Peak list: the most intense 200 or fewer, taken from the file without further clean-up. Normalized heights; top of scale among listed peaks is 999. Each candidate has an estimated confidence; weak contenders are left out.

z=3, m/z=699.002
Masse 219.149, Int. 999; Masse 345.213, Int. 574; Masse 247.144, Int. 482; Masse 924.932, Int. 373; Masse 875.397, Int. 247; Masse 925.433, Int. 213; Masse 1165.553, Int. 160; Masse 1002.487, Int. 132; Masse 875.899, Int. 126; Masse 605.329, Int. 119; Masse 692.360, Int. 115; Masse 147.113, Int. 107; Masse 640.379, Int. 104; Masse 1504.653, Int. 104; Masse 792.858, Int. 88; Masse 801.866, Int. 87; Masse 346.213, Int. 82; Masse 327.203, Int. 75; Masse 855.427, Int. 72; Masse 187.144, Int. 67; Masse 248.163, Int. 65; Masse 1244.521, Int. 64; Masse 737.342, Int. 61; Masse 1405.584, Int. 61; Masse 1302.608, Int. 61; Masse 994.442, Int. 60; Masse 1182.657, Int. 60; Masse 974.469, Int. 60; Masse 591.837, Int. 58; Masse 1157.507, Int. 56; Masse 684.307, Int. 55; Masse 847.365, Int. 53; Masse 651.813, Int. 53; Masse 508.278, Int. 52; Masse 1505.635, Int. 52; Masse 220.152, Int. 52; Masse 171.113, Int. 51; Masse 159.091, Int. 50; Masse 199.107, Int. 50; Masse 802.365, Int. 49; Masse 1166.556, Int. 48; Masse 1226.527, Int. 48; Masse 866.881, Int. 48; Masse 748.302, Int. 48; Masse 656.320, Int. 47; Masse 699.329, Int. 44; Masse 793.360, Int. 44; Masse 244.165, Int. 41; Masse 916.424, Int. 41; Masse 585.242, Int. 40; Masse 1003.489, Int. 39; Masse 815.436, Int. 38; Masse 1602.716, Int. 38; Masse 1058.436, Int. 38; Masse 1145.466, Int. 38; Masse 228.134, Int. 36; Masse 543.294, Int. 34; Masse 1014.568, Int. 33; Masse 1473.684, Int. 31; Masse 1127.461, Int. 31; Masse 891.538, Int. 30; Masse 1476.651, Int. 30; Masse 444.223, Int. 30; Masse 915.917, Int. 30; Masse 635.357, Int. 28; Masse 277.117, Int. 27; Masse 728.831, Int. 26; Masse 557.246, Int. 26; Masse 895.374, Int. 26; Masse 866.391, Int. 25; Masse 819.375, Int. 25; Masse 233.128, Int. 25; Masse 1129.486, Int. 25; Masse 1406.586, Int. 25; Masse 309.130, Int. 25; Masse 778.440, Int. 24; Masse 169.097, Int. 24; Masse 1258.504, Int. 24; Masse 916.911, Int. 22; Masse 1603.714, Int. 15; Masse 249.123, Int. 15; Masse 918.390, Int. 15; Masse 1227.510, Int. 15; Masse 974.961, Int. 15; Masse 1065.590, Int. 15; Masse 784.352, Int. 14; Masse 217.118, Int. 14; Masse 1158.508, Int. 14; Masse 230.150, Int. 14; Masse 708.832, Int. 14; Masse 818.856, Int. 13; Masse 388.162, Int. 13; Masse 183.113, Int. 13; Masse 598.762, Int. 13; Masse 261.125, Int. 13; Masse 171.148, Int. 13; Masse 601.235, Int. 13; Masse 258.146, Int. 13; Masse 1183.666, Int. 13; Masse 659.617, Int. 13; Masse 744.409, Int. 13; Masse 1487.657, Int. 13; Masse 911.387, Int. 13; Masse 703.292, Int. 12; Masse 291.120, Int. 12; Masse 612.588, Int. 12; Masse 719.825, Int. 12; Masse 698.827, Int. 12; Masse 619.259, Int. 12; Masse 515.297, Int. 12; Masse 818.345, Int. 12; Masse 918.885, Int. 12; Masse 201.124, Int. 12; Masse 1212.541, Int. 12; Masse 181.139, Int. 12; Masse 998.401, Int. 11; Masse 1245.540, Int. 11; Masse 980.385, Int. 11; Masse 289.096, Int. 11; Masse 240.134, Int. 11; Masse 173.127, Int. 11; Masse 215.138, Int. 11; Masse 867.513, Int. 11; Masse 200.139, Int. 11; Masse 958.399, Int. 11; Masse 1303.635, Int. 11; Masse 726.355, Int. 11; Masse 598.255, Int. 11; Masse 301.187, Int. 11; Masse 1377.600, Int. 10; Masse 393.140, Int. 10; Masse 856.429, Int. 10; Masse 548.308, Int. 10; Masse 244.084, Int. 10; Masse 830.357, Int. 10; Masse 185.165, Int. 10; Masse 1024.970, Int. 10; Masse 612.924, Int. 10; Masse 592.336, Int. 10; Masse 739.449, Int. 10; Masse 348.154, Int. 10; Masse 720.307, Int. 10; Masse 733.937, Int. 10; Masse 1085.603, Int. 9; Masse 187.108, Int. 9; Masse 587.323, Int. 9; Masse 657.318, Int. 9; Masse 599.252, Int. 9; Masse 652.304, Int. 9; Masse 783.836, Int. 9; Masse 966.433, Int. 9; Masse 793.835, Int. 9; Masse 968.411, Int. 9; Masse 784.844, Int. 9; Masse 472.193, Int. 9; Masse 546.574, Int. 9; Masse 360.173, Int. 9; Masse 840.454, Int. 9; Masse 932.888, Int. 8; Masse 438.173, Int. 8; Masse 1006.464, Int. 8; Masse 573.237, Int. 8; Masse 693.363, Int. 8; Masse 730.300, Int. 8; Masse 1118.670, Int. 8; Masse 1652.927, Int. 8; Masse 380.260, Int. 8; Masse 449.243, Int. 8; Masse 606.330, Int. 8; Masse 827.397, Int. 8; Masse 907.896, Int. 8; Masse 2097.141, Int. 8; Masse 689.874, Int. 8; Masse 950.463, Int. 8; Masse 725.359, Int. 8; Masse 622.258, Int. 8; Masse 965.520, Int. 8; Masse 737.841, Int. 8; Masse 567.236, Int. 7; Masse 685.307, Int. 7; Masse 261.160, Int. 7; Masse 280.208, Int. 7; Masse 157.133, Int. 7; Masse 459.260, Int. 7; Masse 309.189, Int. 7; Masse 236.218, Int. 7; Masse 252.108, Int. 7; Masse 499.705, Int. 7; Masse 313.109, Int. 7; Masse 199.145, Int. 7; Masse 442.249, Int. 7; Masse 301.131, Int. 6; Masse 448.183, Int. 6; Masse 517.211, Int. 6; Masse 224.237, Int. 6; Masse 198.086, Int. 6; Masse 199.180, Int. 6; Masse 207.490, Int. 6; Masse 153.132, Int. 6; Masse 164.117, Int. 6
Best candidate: FVVFEGNHYFYSPYPTK
Confidence: almost certain
Modifications: none
Calculated monoisotopic mass: 2093.9887 Da
Matched intensity: 66%
From protein: Dolichyl-diphosphooligosaccharide--protein glycosyltransferase subunit 1 (RPN1, P04843)
Residues: 153-169
Protein's organism: Homo sapiens
Observed mass: 2093.984 Da
Assignments: 147.113 y1, 171.113 internal-PT-CO, 171.148 internal-VV-CO, 199.107 internal-PT, 199.145 internal-VV, 219.149 a2, 220.152 a2 M+1, 230.150 y2-H2O, 233.128 internal-PY-CO, 247.144 b2, 248.163 y2, 249.123 internal-FE-CO, 252.108 internal-NH, 261.125 internal-PY, 277.117 internal-FE, 301.131 internal-HY, 309.130 internal-GNH, 327.203 y3-H2O, 345.213 y3, 346.213 internal-VVF, 348.154 internal-YSP, 438.173 internal-EGNH, 448.183 internal-FEGN, 472.193 internal-GNHY, 508.278 y4, 587.323 y5-H2O, 605.329 y5, 606.330 y5 M+1, 651.813 y10 2+, 692.360 y6, 693.363 y6 M+1, 708.832 y11 2+, 728.831 y12-NH3 2+, 737.342 y12 2+, 737.841 y12 2+ M+1, 792.858 y13-H2O 2+, 793.360 y13-H2O 2+ M+1, 801.866 y13 2+, 802.365 y13 2+ M+1, 855.427 y7, 856.429 y7 M+1, 866.391 y14-H2O 2+, 866.881 b14-H2O 2+, 875.397 y14 2+, 875.899 y14 2+ M+1, 915.917 b15-NH3 2+, 916.424 y15-NH3 2+, 924.932 y15 2+, 925.433 y15 2+ M+1, 966.433 b16-NH3 2+, 974.469 y16 2+, 1002.487 y8, 1003.489 y8 M+1, 1165.553 y9, 1166.556 y9 M+1, 1302.608 y10, 1473.684 y12, 1602.716 y13, 1603.714 y13 M+1

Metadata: This sample is of Homo sapiens origin. Sample details: strain: HCA2-hTert; material: primary fibroblasts; genotype: ATG7 knockout; treatment: heavy SILAC labeling (13C6 Arg, 13C6 Lys); time: 4 days of labeling; medium: SILAC MEM with 15% dialyzed FBS; setting: confluent quiescent culture. Fragmentation = HCD.